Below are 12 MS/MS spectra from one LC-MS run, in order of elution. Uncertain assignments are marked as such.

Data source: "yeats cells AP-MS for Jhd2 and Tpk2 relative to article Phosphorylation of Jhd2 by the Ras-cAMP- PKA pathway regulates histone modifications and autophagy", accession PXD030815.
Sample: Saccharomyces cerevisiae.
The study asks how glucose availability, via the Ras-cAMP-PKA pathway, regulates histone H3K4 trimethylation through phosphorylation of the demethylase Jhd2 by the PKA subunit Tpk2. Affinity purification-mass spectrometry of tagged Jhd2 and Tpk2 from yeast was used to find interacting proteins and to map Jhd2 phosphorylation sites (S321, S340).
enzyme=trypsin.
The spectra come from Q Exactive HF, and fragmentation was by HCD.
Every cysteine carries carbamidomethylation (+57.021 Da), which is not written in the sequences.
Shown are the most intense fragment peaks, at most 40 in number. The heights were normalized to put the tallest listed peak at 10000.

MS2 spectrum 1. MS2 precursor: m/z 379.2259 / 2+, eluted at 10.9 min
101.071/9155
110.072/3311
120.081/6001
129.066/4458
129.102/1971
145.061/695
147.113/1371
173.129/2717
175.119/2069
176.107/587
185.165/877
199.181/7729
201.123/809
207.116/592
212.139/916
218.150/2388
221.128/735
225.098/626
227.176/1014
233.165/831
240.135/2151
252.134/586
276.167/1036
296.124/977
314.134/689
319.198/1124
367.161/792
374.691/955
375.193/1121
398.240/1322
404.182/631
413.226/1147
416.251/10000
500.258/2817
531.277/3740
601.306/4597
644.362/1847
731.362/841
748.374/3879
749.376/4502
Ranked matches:
#1 LIDPTAK, probability 99%
Peak assignments:
101.071/9155 = ?
110.072/3311 = ?
120.081/6001 = ?
129.066/4458 = ?
129.102/1971 = y1-H2O+
145.061/695 = ?
147.113/1371 = y1+
173.129/2717 = ?
175.119/2069 = ?
176.107/587 = ?
185.165/877 = ?
199.181/7729 = a2+
201.123/809 = y2-NH3+
207.116/592 = ?
212.139/916 = ?
218.150/2388 = y2+
221.128/735 = ?
225.098/626 = ?
227.176/1014 = b2+
233.165/831 = ?
240.135/2151 = ?
252.134/586 = ?
276.167/1036 = ?
296.124/977 = internal-DPT-H2O
314.134/689 = internal-DPT
319.198/1124 = y3+
367.161/792 = ?
374.691/955 = ?
375.193/1121 = ?
398.240/1322 = y4-H2O+
404.182/631 = ?
413.226/1147 = ?
416.251/10000 = y4+
500.258/2817 = ?
531.277/3740 = y5+
601.306/4597 = ?
644.362/1847 = y6+
731.362/841 = ?
748.374/3879 = ?
749.376/4502 = ?

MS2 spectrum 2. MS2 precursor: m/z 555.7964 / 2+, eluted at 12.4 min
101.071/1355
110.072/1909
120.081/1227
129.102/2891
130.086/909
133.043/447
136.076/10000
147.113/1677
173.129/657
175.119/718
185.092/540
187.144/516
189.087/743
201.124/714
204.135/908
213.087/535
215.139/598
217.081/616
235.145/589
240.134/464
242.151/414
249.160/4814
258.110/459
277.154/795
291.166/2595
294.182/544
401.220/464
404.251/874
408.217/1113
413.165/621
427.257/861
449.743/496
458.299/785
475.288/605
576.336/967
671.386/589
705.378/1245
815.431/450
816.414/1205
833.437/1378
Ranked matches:
#1 YLQETAISGK selected as M+1, probability 99%
Peak assignments:
101.071/1355 = imm Q
110.072/1909 = ?
120.081/1227 = ?
129.102/2891 = y1-H2O+
130.086/909 = y1-NH3+
133.043/447 = ?
136.076/10000 = imm Y
147.113/1677 = y1+
173.129/657 = internal-IS-CO
175.119/718 = ?
185.092/540 = ?
187.144/516 = ?
189.087/743 = ?
201.124/714 = internal-IS
204.135/908 = y2+
213.087/535 = ?
215.139/598 = ?
217.081/616 = ?
235.145/589 = ?
240.134/464 = ?
242.151/414 = internal-LQ
249.160/4814 = a2+
258.110/459 = internal-QE
277.154/795 = b2+
291.166/2595 = y3+
294.182/544 = ?
401.220/464 = ?
404.251/874 = y4+
408.217/1113 = y8-H2O++
413.165/621 = ?
427.257/861 = ?
449.743/496 = ?
458.299/785 = ?
475.288/605 = y5+
576.336/967 = y6+
671.386/589 = ?
705.378/1245 = y7+
815.431/450 = y8-H2O+
816.414/1205 = y8-NH3+
833.437/1378 = y8+

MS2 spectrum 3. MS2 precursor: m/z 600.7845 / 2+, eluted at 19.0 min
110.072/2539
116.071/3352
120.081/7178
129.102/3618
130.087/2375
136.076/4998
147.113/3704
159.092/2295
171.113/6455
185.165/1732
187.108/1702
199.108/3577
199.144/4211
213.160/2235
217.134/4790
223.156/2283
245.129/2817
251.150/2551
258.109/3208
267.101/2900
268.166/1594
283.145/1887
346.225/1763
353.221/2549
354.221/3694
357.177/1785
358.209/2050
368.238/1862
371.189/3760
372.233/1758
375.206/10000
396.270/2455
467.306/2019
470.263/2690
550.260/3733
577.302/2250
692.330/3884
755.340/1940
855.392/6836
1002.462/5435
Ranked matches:
#1 TPFYDTTPMK, probability 99%
Peak assignments:
110.072/2539 = ?
116.071/3352 = ?
120.081/7178 = imm F
129.102/3618 = y1-H2O+
130.087/2375 = y1-NH3+
136.076/4998 = imm Y
147.113/3704 = y1+
159.092/2295 = ?
171.113/6455 = a2+
185.165/1732 = ?
187.108/1702 = ?
199.108/3577 = b2+
199.144/4211 = ?
213.160/2235 = ?
217.134/4790 = internal-PF-CO
223.156/2283 = ?
245.129/2817 = internal-PF
251.150/2551 = ?
258.109/3208 = ?
267.101/2900 = ?
268.166/1594 = ?
283.145/1887 = ?
346.225/1763 = ?
353.221/2549 = ?
354.221/3694 = ?
357.177/1785 = ?
358.209/2050 = ?
368.238/1862 = ?
371.189/3760 = ?
372.233/1758 = ?
375.206/10000 = y3+
396.270/2455 = ?
467.306/2019 = ?
470.263/2690 = ?
550.260/3733 = y9++
577.302/2250 = y5+
692.330/3884 = y6+
755.340/1940 = ?
855.392/6836 = y7+
1002.462/5435 = y8+

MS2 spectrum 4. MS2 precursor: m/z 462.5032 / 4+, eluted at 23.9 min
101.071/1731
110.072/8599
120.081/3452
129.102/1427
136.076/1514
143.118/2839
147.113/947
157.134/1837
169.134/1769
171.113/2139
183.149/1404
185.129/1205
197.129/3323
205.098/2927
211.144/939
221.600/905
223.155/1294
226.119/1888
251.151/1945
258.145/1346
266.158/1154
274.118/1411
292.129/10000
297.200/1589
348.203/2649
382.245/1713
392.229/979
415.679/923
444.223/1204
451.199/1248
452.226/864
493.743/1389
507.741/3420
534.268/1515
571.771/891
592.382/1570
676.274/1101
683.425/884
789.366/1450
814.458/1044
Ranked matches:
#1 LASDHQHPQLQPIHIL, probability 80%
Peak assignments:
101.071/1731 = imm Q
110.072/8599 = imm H
120.081/3452 = ?
129.102/1427 = ?
136.076/1514 = ?
143.118/2839 = ?
147.113/947 = ?
157.134/1837 = a2+
169.134/1769 = ?
171.113/2139 = ?
183.149/1404 = ?
185.129/1205 = b2+
197.129/3323 = ?
205.098/2927 = ?
211.144/939 = ?
221.600/905 = ?
223.155/1294 = ?
226.119/1888 = ?
251.151/1945 = ?
258.145/1346 = ?
266.158/1154 = ?
274.118/1411 = ?
292.129/10000 = ?
297.200/1589 = ?
348.203/2649 = internal-PIH
382.245/1713 = y3+
392.229/979 = ?
415.679/923 = ?
444.223/1204 = ?
451.199/1248 = ?
452.226/864 = ?
493.743/1389 = ?
507.741/3420 = b9++
534.268/1515 = ?
571.771/891 = ?
592.382/1570 = y5+
676.274/1101 = ?
683.425/884 = ?
789.366/1450 = b7+
814.458/1044 = ?

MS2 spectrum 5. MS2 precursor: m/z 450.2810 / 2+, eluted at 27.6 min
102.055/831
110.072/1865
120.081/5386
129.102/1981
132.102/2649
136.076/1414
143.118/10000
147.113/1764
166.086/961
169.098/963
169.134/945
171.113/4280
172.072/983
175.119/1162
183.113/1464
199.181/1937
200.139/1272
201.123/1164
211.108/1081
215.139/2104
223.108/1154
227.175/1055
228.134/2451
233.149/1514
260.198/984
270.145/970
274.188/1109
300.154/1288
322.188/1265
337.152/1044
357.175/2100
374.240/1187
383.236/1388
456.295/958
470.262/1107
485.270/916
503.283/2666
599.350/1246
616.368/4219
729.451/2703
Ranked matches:
#1 GLLLENIK, probability 99%
Peak assignments:
102.055/831 = imm E
110.072/1865 = ?
120.081/5386 = ?
129.102/1981 = y1-H2O+
132.102/2649 = ?
136.076/1414 = ?
143.118/10000 = a2+
147.113/1764 = y1+
166.086/961 = ?
169.098/963 = ?
169.134/945 = ?
171.113/4280 = b2+
172.072/983 = ?
175.119/1162 = ?
183.113/1464 = ?
199.181/1937 = ?
200.139/1272 = ?
201.123/1164 = ?
211.108/1081 = ?
215.139/2104 = ?
223.108/1154 = ?
227.175/1055 = ?
228.134/2451 = ?
233.149/1514 = ?
260.198/984 = y2+
270.145/970 = ?
274.188/1109 = ?
300.154/1288 = ?
322.188/1265 = ?
337.152/1044 = ?
357.175/2100 = internal-LEN
374.240/1187 = y3+
383.236/1388 = ?
456.295/958 = ?
470.262/1107 = internal-LLEN
485.270/916 = y4-H2O+
503.283/2666 = y4+
599.350/1246 = ?
616.368/4219 = y5+
729.451/2703 = y6+

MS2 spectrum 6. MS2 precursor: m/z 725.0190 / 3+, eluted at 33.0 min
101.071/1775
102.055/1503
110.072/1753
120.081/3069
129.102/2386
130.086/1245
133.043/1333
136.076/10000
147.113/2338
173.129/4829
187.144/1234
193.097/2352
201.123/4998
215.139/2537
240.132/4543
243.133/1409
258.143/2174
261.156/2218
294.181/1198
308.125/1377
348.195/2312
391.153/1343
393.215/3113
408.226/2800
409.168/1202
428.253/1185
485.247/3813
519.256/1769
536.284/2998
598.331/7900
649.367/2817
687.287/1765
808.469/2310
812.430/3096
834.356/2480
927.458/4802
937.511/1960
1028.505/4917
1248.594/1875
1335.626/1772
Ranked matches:
#1 NRVDIPLEQCLFCEHNK selected as M+1, probability 99%
Peak assignments:
101.071/1775 = imm Q
102.055/1503 = imm E
110.072/1753 = imm H
120.081/3069 = imm F
129.102/2386 = y1-H2O+
130.086/1245 = y1-NH3+
133.043/1333 = imm C(cam)
136.076/10000 = ?
147.113/2338 = y1+
173.129/4829 = ?
187.144/1234 = ?
193.097/2352 = ?
201.123/4998 = ?
215.139/2537 = ?
240.132/4543 = ?
243.133/1409 = ?
258.143/2174 = ?
261.156/2218 = y2+
294.181/1198 = ?
308.125/1377 = ?
348.195/2312 = b6++
391.153/1343 = ?
393.215/3113 = ?
408.226/2800 = ?
409.168/1202 = y6-NH3++
428.253/1185 = ?
485.247/3813 = b4+
519.256/1769 = ?
536.284/2998 = ?
598.331/7900 = b5+
649.367/2817 = ?
687.287/1765 = y5+
808.469/2310 = b7+
812.430/3096 = ?
834.356/2480 = y6+
927.458/4802 = ?
937.511/1960 = b8+
1028.505/4917 = ?
1248.594/1875 = ?
1335.626/1772 = ?

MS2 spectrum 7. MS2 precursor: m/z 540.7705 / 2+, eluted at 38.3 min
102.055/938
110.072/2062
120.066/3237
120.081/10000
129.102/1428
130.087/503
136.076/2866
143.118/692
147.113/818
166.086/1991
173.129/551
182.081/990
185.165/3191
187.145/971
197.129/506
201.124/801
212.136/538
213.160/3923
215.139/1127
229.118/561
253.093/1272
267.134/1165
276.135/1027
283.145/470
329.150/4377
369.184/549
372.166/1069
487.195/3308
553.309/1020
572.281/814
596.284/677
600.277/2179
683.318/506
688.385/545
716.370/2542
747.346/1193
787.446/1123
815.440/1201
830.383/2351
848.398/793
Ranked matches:
#1 AYHDIFTIT, probability 99%
Peak assignments:
102.055/938 = y1-H2O+
110.072/2062 = imm H
120.066/3237 = y1+
120.081/10000 = imm F
129.102/1428 = ?
130.087/503 = ?
136.076/2866 = imm Y
143.118/692 = ?
147.113/818 = ?
166.086/1991 = ?
173.129/551 = ?
182.081/990 = ?
185.165/3191 = ?
187.145/971 = ?
197.129/506 = ?
201.124/801 = internal-DI-CO
212.136/538 = ?
213.160/3923 = ?
215.139/1127 = y2-H2O+
229.118/561 = internal-DI
253.093/1272 = internal-HD
267.134/1165 = ?
276.135/1027 = ?
283.145/470 = ?
329.150/4377 = ?
369.184/549 = ?
372.166/1069 = b3+
487.195/3308 = b4+
553.309/1020 = ?
572.281/814 = a5+
596.284/677 = ?
600.277/2179 = b5+
683.318/506 = ?
688.385/545 = ?
716.370/2542 = ?
747.346/1193 = b6+
787.446/1123 = ?
815.440/1201 = ?
830.383/2351 = b7-H2O+
848.398/793 = b7+

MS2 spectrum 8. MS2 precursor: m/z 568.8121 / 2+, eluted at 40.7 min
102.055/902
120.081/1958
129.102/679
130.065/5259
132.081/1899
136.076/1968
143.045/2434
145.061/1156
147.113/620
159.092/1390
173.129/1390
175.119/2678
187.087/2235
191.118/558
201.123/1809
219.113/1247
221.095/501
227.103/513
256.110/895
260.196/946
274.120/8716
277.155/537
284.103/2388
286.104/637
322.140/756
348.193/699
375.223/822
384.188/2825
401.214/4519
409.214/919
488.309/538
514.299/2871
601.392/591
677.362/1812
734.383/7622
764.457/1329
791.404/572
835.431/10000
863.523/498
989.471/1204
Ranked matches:
#1 SGEVYLIDLK, probability 90%
Peak assignments:
102.055/902 = imm E
120.081/1958 = ?
129.102/679 = y1-H2O+
130.065/5259 = ?
132.081/1899 = ?
136.076/1968 = imm Y
143.045/2434 = ?
145.061/1156 = b2+
147.113/620 = y1+
159.092/1390 = ?
173.129/1390 = ?
175.119/2678 = ?
187.087/2235 = ?
191.118/558 = ?
201.123/1809 = ?
219.113/1247 = ?
221.095/501 = ?
227.103/513 = ?
256.110/895 = ?
260.196/946 = y2+
274.120/8716 = ?
277.155/537 = ?
284.103/2388 = ?
286.104/637 = ?
322.140/756 = ?
348.193/699 = ?
375.223/822 = y3+
384.188/2825 = ?
401.214/4519 = ?
409.214/919 = ?
488.309/538 = y4+
514.299/2871 = ?
601.392/591 = y5+
677.362/1812 = ?
734.383/7622 = ?
764.457/1329 = y6+
791.404/572 = ?
835.431/10000 = ?
863.523/498 = y7+
989.471/1204 = ?

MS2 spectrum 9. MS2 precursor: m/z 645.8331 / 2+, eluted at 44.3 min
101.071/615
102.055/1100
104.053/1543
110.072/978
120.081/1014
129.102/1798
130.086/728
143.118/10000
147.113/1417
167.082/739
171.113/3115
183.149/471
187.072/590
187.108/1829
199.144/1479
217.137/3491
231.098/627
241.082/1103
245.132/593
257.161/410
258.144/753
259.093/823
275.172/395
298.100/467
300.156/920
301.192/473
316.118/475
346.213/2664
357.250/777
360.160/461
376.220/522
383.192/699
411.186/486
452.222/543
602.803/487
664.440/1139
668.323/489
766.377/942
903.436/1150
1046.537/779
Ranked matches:
#1 MIDAGALEEITK, probability 60%
Peak assignments:
101.071/615 = ?
102.055/1100 = imm E
104.053/1543 = imm M
110.072/978 = ?
120.081/1014 = ?
129.102/1798 = y1-H2O+
130.086/728 = y1-NH3+
143.118/10000 = ?
147.113/1417 = y1+
167.082/739 = ?
171.113/3115 = ?
183.149/471 = ?
187.072/590 = ?
187.108/1829 = ?
199.144/1479 = ?
217.137/3491 = a2+
231.098/627 = ?
241.082/1103 = ?
245.132/593 = b2+
257.161/410 = ?
258.144/753 = ?
259.093/823 = ?
275.172/395 = ?
298.100/467 = ?
300.156/920 = ?
301.192/473 = ?
316.118/475 = ?
346.213/2664 = ?
357.250/777 = ?
360.160/461 = b3+
376.220/522 = ?
383.192/699 = ?
411.186/486 = ?
452.222/543 = ?
602.803/487 = ?
664.440/1139 = ?
668.323/489 = ?
766.377/942 = ?
903.436/1150 = ?
1046.537/779 = y10+

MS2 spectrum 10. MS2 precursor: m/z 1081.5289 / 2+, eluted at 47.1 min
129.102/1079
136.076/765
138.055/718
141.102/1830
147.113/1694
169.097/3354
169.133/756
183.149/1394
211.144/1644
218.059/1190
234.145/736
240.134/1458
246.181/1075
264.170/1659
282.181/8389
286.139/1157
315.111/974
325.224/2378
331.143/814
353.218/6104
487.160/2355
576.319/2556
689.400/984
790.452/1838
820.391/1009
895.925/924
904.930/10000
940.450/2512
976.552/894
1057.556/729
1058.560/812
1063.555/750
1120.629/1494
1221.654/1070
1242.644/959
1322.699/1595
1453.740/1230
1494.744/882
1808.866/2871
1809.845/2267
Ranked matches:
#1 GCLTFEPNPSPNSSPDLLSK selected as M+2, probability 45%
#2 GCLTFEPN(+0.98)PSPNSSPDLLSK selected as M+1, probability 10%
The 1 Da shift has two readings: isotope or deamidation.
Peak assignments (first sequence):
129.102/1079 = y1-H2O+
136.076/765 = ?
138.055/718 = ?
141.102/1830 = ?
147.113/1694 = y1+
169.097/3354 = ?
169.133/756 = ?
183.149/1394 = ?
211.144/1644 = ?
218.059/1190 = b2+
234.145/736 = y2+
240.134/1458 = ?
246.181/1075 = ?
264.170/1659 = ?
282.181/8389 = ?
286.139/1157 = ?
315.111/974 = ?
325.224/2378 = ?
331.143/814 = b3+
353.218/6104 = ?
487.160/2355 = ?
576.319/2556 = ?
689.400/984 = ?
790.452/1838 = ?
820.391/1009 = ?
895.925/924 = ?
904.930/10000 = ?
940.450/2512 = ?
976.552/894 = ?
1057.556/729 = y10+
1058.560/812 = y10+ 13C
1063.555/750 = ?
1120.629/1494 = ?
1221.654/1070 = ?
1242.644/959 = ?
1322.699/1595 = ?
1453.740/1230 = ?
1494.744/882 = ?
1808.866/2871 = ?
1809.845/2267 = ?

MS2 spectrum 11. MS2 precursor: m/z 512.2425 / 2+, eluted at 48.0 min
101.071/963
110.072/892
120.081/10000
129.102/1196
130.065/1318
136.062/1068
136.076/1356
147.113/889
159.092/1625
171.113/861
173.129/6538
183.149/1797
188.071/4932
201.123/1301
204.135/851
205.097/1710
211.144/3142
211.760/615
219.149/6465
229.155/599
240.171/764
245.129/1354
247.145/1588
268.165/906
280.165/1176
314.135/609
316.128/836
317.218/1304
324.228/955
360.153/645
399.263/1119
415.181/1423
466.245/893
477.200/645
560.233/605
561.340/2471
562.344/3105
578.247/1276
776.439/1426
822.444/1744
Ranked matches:
#1 TPSEYIQW, probability 75%
Peak assignments:
101.071/963 = imm Q
110.072/892 = ?
120.081/10000 = ?
129.102/1196 = ?
130.065/1318 = ?
136.062/1068 = ?
136.076/1356 = imm Y
147.113/889 = ?
159.092/1625 = imm W
171.113/861 = a2+
173.129/6538 = ?
183.149/1797 = ?
188.071/4932 = ?
201.123/1301 = ?
204.135/851 = ?
205.097/1710 = y1+
211.144/3142 = ?
211.760/615 = ?
219.149/6465 = ?
229.155/599 = ?
240.171/764 = ?
245.129/1354 = ?
247.145/1588 = ?
268.165/906 = ?
280.165/1176 = ?
314.135/609 = ?
316.128/836 = y2-NH3+
317.218/1304 = ?
324.228/955 = ?
360.153/645 = ?
399.263/1119 = ?
415.181/1423 = b4+
466.245/893 = ?
477.200/645 = ?
560.233/605 = b5-H2O+
561.340/2471 = ?
562.344/3105 = ?
578.247/1276 = b5+
776.439/1426 = ?
822.444/1744 = ?

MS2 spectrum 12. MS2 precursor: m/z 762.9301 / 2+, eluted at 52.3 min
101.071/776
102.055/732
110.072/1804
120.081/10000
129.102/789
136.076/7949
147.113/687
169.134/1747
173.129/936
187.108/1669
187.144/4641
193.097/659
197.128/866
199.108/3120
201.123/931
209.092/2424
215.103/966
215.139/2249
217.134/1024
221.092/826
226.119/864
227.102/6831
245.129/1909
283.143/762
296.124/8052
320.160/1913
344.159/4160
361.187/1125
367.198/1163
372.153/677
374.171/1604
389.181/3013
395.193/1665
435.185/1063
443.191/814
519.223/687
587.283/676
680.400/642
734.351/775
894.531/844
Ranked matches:
#1 TLESTVTLYGTIVK, probability 60%
Peak assignments:
101.071/776 = ?
102.055/732 = imm E
110.072/1804 = ?
120.081/10000 = ?
129.102/789 = y1-H2O+
136.076/7949 = imm Y
147.113/687 = y1+
169.134/1747 = ?
173.129/936 = ?
187.108/1669 = ?
187.144/4641 = a2+
193.097/659 = ?
197.128/866 = b2-H2O+
199.108/3120 = ?
201.123/931 = ?
209.092/2424 = ?
215.103/966 = ?
215.139/2249 = b2+
217.134/1024 = ?
221.092/826 = ?
226.119/864 = ?
227.102/6831 = ?
245.129/1909 = ?
283.143/762 = ?
296.124/8052 = ?
320.160/1913 = ?
344.159/4160 = ?
361.187/1125 = ?
367.198/1163 = ?
372.153/677 = ?
374.171/1604 = ?
389.181/3013 = ?
395.193/1665 = ?
435.185/1063 = ?
443.191/814 = ?
519.223/687 = ?
587.283/676 = ?
680.400/642 = y6+
734.351/775 = ?
894.531/844 = y8+